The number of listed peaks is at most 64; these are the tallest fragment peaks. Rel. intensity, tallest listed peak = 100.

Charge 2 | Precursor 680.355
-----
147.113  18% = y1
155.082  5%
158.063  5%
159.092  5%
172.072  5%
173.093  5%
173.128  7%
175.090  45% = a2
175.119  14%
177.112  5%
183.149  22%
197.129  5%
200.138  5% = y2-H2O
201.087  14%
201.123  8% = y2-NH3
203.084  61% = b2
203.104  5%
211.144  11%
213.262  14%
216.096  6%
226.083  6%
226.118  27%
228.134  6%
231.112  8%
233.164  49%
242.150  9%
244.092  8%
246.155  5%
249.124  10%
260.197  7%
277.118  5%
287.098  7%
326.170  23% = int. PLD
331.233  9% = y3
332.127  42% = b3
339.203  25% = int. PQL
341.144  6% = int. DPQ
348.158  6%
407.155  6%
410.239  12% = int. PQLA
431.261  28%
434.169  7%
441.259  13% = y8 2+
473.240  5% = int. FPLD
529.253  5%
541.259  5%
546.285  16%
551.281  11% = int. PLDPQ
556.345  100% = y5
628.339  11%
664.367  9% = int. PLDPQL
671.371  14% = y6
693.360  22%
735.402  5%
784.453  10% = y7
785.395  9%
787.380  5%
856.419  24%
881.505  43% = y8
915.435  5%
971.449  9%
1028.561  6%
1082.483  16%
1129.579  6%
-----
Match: MAEFPLDPQLAK
Reliability: near certain, 99%
PTMs: none; Theoretical neutral mass: 1358.6904 Da; Matched intensity: 49%; Bonds covered: 8 of 11; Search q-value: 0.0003; Protein match: ATP-dependent RNA helicase DHX15 (DHX15, O43143); Residues: 562-573; Taxon: Homo sapiens; Observed mass: 1358.695 Da

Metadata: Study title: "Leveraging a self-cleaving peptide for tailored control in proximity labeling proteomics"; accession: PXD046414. Sample origin: Homo sapiens. Sample details: material: cells; extract: streptavidin pull-down of biotinylated proteins. The peptides result from digestion with trypsin. Acquisition instrument: Q Exactive HF. The peak lists were processed by MaxQuant, which moves fragments of known charge to their 1+ m/z.